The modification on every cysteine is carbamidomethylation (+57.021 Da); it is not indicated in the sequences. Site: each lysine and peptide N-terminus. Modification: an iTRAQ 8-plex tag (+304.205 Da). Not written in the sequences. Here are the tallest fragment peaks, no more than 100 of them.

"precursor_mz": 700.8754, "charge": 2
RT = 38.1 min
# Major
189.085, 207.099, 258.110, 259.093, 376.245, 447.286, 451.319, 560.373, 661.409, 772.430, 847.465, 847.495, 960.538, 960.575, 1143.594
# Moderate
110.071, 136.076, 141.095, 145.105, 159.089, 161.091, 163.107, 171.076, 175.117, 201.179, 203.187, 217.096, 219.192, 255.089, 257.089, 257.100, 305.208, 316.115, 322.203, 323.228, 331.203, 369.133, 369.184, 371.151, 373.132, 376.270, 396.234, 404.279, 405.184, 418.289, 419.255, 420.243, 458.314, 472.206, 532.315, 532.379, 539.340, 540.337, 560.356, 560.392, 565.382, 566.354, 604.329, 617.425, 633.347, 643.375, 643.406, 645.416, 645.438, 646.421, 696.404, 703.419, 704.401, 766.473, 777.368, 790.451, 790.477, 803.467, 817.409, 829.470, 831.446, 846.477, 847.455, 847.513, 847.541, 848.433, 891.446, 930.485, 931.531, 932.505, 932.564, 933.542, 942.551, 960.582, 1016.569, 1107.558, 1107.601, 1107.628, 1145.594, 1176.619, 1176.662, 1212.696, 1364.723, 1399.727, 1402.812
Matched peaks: 207.099: y2 | 376.245: b1 | 447.286: b2 | 560.373: b3 | 661.409: b4 | 790.451: b5 | 847.495: b6 | 960.575: b7 | 1107.628: b8 | 189.085: y2-H2O | 643.406: b4-H2O | 829.470: b6-H2O | 942.551: b7-H2O | 1176.662: b9-H2O | 532.379: a3 | 932.564: a7
Possible identities:
1. AALTEGLFSTS [near certain]
Modified residues: only the fixed ones
Calculated monoisotopic mass: 1399.7502 Da
Backbone bonds with an ion: 9 of 10
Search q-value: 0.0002
Precursor neutral mass: 1399.736 Da
Residues whose order the peaks leave open: T10-S11

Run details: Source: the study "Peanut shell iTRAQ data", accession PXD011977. The sample derives from Arachis hypogaea. Protein cleavage by trypsin. The mass spectrometer was TripleTOF 5600.